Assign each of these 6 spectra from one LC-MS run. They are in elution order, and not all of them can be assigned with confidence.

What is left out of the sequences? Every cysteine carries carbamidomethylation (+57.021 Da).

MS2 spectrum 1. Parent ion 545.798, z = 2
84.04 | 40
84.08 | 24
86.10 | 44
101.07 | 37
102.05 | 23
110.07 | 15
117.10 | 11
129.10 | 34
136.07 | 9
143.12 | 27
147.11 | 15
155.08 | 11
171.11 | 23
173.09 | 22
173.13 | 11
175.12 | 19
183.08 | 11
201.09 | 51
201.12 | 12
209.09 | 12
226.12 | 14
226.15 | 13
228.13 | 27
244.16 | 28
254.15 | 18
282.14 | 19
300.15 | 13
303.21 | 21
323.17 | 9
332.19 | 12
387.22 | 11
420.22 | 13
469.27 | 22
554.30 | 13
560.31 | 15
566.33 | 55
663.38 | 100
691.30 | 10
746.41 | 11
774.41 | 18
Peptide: EAVQPPPQPK
Assignment confidence: almost certain
Lower-ranked matches: nothing close
Matched peaks: imm(E-H2O) (84.04); imm(K-NH3) (84.08); imm(Q) (101.07); a1 (102.05); y1-H2O (129.10); int AV-CO (143.12); y1 (147.11); int AV (171.11); a2 (173.09); b2-H2O (183.08); b2 (201.09); int QP (226.12); y2-H2O (226.15); int VQ (228.13); y2 (244.16); b3-H2O (282.14); b3 (300.15); int QPP (323.17); y6 2+ (332.19); int QPPP (420.22); y4 (469.27); y5 (566.33); y6 (663.38); y7-NH3 (774.41)

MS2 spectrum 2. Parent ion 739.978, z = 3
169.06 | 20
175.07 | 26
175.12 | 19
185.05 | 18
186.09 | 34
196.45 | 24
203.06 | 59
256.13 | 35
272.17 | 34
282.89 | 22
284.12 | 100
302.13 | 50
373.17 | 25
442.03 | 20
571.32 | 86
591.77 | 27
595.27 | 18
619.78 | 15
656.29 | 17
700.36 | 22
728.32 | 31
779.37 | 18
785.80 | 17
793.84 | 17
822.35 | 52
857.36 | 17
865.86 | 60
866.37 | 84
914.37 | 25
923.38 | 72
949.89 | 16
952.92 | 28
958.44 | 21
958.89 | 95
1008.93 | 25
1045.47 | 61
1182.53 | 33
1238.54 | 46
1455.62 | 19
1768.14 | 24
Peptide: DSVADSGMGSEHSEEEPTTPR
Assignment confidence: almost certain
Lower-ranked matches: nothing close
Matched peaks: a2 (175.07); y1 (175.12); b2-H2O (185.05); b2 (203.06); y2 (272.17); b3-H2O (284.12); b3 (302.13); b4 (373.17); y5 (571.32); y10 2+ (591.77); y11 2+ (656.29); y6 (700.36); y13 2+ (728.32); y14 2+ (793.84); y15 2+ (822.35); y16 2+ (865.86); y16 2+ isotope (866.37); y17-H2O 2+ (914.37); y17 2+ (923.38); y18-H2O 2+ (949.89); y8 (958.44); y18 2+ (958.89); y9 (1045.47); y10 (1182.53); y13 (1455.62)

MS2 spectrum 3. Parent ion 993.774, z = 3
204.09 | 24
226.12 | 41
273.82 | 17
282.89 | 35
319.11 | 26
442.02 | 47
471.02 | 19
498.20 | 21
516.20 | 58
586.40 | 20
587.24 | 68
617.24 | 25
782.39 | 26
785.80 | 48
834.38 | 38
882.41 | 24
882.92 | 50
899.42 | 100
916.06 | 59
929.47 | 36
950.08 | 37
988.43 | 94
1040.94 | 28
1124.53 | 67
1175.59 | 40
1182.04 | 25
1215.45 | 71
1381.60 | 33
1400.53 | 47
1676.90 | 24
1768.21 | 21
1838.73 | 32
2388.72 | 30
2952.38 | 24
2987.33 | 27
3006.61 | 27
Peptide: RDEDAPSKPQPSASLGGAPEAADDHMDTN
Assignment confidence: highly likely
Lower-ranked matches: nothing close
Matched peaks: int PQ (226.12); b4 (516.20); b5 (587.24); y5 (617.24); b18 2+ (882.92); b8 (899.42); y21 2+ (1040.94); b10 (1124.53); b24 2+ (1182.04); y11 (1215.45); y14 (1400.53); y19-NH3 (1838.73)

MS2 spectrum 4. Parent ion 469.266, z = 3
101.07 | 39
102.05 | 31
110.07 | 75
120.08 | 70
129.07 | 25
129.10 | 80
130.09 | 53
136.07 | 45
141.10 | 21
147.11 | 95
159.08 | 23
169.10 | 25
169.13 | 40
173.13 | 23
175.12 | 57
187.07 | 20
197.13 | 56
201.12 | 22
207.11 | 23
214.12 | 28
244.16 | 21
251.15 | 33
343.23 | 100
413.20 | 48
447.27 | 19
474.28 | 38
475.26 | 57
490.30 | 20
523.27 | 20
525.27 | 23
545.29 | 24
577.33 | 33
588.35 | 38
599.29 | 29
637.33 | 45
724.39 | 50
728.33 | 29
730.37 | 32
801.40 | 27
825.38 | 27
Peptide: QILHLAGQSDPVK
Assignment confidence: highly likely
Lower-ranked matches: nothing close
Matched peaks: a1 (101.07); imm(H) (110.07); y1-H2O (129.10); y1-NH3 (130.09); y1 (147.11); y3 (343.23); b4-H2O (474.28); b4-NH3 (475.26); b10-H2O 2+ (523.27); y5 (545.29); b5-NH3 (588.35); y7 (730.37); y8 (801.40)

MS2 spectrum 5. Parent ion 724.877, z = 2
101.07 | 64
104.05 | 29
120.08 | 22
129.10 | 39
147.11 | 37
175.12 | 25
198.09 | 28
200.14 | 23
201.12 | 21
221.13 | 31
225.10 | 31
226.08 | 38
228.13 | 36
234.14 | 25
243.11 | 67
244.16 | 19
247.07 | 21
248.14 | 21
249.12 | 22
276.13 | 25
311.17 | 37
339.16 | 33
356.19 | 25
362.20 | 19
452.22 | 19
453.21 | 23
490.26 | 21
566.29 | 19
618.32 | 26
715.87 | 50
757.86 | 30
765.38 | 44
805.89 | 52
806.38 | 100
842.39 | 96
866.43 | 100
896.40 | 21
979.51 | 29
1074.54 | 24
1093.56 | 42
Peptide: QNINITFQQQSK
Assignment confidence: almost certain
Lower-ranked matches: nothing close
Matched peaks: a1 (101.07); imm(F) (120.08); y1-H2O (129.10); y1 (147.11); int NI-CO (200.14); int TF-CO (221.13); b2-H2O (225.10); b2-NH3 (226.08); int NI (228.13); y2 (234.14); b2 (243.11); int FQ-CO (248.14); int TF (249.12); int FQ (276.13); b3-NH3 (339.16); b3 (356.19); y3 (362.20); b4-H2O (452.22); b4-NH3 (453.21); y4 (490.26); b5-NH3 (566.29); y5 (618.32); precursor-H2O 2+ (715.87); y6 (765.38); y7 (866.43); y8 (979.51); y9 (1093.56)

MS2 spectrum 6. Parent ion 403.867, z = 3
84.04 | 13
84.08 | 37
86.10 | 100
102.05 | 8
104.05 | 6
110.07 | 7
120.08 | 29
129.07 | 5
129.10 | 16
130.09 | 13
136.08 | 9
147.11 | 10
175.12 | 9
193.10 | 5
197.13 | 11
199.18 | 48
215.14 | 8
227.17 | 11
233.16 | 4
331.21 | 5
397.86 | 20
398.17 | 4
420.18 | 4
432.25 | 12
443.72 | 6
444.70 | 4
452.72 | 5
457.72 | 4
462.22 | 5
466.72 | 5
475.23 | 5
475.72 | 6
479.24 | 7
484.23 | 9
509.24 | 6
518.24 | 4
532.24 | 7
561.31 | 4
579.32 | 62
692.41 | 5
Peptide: ELEVLM(ox)MSNK
Assignment confidence: more likely than not
Lower-ranked matches: ELEVLMM(ox)SNK - less likely
Matched peaks (best match): imm(E-H2O) (84.04); imm(K-NH3) (84.08); imm(L/I) (86.10); a1 (102.05); imm(M) (104.05); y1-H2O (129.10); y1-NH3 (130.09); y1 (147.11); a2 (215.14); precursor-H2O 3+ (397.86); y8-H2O 2+ (475.23); y8-NH3 2+ (475.72); y4 (479.24); y8 2+ (484.23)

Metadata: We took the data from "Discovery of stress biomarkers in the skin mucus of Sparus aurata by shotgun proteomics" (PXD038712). The sample was taken from Sparus aurata. The sample: material: skin mucus; treatment: hypoxia. Enzyme: trypsin. Acquired on Q Exactive.